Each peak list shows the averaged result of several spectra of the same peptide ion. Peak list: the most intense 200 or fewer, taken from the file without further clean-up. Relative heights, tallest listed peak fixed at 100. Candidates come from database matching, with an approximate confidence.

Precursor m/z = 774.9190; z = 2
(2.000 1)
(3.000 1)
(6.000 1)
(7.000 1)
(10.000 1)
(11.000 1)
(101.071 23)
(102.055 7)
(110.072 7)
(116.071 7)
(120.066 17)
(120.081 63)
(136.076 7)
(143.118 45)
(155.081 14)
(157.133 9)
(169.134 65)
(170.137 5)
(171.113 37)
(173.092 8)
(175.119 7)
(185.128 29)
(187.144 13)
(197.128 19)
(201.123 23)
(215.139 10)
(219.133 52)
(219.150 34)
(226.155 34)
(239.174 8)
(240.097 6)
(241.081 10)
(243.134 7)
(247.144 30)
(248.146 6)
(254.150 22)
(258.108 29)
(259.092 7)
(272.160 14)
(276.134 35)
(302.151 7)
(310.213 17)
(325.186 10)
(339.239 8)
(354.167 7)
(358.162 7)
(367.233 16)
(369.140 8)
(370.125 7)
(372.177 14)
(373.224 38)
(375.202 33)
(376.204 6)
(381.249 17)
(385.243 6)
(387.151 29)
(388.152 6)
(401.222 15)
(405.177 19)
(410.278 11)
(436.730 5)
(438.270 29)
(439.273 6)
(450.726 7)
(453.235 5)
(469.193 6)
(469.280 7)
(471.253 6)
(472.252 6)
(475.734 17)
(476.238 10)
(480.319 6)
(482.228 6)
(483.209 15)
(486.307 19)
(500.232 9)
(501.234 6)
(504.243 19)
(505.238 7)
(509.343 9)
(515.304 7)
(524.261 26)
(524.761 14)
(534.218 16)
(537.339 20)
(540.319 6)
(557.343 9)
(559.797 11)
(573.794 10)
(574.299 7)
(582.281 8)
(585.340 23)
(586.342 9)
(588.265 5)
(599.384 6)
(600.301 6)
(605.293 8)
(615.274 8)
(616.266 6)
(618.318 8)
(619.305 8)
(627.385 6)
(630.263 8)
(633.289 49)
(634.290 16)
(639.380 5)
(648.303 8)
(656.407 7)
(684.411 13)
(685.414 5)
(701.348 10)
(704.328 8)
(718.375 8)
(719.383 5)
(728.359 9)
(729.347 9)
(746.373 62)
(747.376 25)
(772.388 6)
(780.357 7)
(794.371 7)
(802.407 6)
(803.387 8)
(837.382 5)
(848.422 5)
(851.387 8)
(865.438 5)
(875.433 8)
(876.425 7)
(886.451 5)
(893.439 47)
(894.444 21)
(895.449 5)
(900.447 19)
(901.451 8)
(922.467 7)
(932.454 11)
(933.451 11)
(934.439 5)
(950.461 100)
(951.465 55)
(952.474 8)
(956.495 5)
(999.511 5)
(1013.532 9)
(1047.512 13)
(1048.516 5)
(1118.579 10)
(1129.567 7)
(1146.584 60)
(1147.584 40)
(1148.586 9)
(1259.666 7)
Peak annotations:
  120.066 y1+ +T
  219.133 y2+ +V
  247.144 b2+ +VF
  375.202 b3+ +Q
  504.243 b4+ +E
  633.289 b5+ +E
  746.373 b6+ +I
  893.439 b7+ +F
  950.461 b8+ +G
  1047.512 b9+ +P
  1146.584 b10+ +V
  1259.666 b11+ +L
  102.055 y1-H2O+
  201.123 y2-H2O+
  272.160 y3-H2O+
  385.243 y4-H2O+
  615.274 b5-H2O+
  616.266 b5-NH3+
  728.359 b6-H2O+
  729.347 b6-NH3+
  875.433 b7-H2O+
  932.454 b8-H2O+
  219.150 a2+
  605.293 a5+
  718.375 a6+
  865.438 a7+
  922.467 a8+
  1118.579 a10+
  254.150 GPV internal
  302.151 FGP internal
  310.213 PVL internal
  354.167 EEI-H2O internal
  367.233 GPVL internal
  369.140 QEE-H2O internal
  372.177 EEI internal
  381.249 PVLA internal
  387.151 QEE internal
  401.222 FGPV internal
  405.177 FQE internal
  480.319 PVLAV internal
  500.232 QEEI internal
  534.218 FQEE internal
  101.071 imm Q
  120.081 imm F
  248.146 b2+ isotope
  376.204 b3+ isotope
  388.152 QEE internal isotope
  505.238 b4+ isotope
  634.290 b5+ isotope
  719.383 a6+ isotope
  747.376 b6+ isotope
  876.425 b7-H2O+ isotope
  894.444 b7+ isotope
  895.449 b7+ 2nd isotope
  933.451 b8-H2O+ isotope
  934.439 b8-H2O+ 2nd isotope
  951.465 b8+ isotope
  952.474 b8+ 2nd isotope
  1048.516 b9+ isotope
  1147.584 b10+ isotope
  1148.586 b10+ 2nd isotope
Best candidate: VFQEEIFGPVLAVT
Confidence: secure, 99%
Modifications: none
Formula: C74H113N15O21
From protein: Aldehyde dehydrogenase B (aldB, P37685)
Location: 404-417
Residues whose order the peaks leave open: V1-F2

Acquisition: The sample under study is from Escherichia coli. Fragmented by HCD.